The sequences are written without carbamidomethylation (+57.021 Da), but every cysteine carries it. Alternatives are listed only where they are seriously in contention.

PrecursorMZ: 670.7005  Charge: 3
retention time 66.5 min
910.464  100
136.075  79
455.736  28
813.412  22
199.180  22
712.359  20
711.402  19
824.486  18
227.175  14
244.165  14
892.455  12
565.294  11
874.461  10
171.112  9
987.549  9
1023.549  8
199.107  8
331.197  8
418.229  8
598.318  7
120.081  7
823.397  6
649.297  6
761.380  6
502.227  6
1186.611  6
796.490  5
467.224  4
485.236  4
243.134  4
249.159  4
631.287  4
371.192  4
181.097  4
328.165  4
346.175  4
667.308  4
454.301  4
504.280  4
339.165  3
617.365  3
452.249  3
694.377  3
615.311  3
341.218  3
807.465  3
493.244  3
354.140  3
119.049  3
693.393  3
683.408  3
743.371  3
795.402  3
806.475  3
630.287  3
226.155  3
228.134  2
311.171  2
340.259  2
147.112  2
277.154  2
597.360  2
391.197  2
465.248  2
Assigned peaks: [(910.464, "y(8)+"), (136.075, "immonium Y"), (455.736, "y(8)++"), (813.412, "y(7)+"), (199.180, "a(2)+"), (712.359, "y(6)+"), (711.402, "b(7)+"), (824.486, "b(8)+"), (227.175, "b(2)+"), (244.165, "y(2)+"), (565.294, "y(5)+"), (171.112, "int. GL"), (987.549, "b(9)+"), (1023.549, "y(9)+"), (199.107, "int. PT"), (331.197, "y(3)+"), (418.229, "y(4)+"), (120.081, "immonium F"), (1186.611, "y(10)+"), (796.490, "a(8)+"), (243.134, "int. IE"), (249.159, "int. LY-CO"), (371.192, "int. IEQ"), (181.097, "int. PT-H2O"), (328.165, "int. PTF-H2O"), (346.175, "int. PTF"), (667.308, "int. PTFFSS"), (694.377, "b(7)-NH3+"), (807.465, "b(8)-NH3+"), (493.244, "int. PTFF"), (693.393, "b(7)-H2O+"), (683.408, "a(7)+"), (795.402, "y(7)-H2O+"), (806.475, "b(8)-H2O+"), (226.155, "y(2)-H2O+"), (228.134, "int. GGL"), (340.259, "b(3)+"), (147.112, "y(1)+"), (277.154, "int. LY"), (597.360, "b(5)+"), (391.197, "int. GGLY")]
Peptide candidates:
1. LIIEQGGLYLPTFFSSPK 0.99
Mods: none; Formula: C97H148N20O26; Calculated mass: 2009.0874 Da; Error: -3.8 ppm; Order not fixed by the main ion series: E4-Q5

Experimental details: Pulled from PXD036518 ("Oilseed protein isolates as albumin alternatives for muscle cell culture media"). Sample details: organism: Brassica napus; material: rapeseed protein isolate; extract: alkaline extraction, acid precipitation, soluble at pH 7.2, ultrafiltration 3 kDa. The digest was prepared with trypsin. Fragment spectra were generated by HCD and measured on Orbitrap Exploris 480.